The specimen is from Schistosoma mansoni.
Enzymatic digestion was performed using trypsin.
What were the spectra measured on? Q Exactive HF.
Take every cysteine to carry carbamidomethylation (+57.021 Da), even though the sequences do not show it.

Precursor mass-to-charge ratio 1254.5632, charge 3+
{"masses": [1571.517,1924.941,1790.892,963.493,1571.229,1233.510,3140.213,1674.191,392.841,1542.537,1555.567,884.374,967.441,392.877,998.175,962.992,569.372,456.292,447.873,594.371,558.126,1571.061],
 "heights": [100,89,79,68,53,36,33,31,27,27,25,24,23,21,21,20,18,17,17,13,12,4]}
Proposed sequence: SLDDAENTCNLCLSEDPELTEEERNEELAPIR
Probability: 60%
Neutral mass: 3760.668 Da
Ion assignments: 456.292 -> y4, 569.372 -> y5, 962.992 -> y16^2, 1233.510 -> b11, 1924.941 -> y16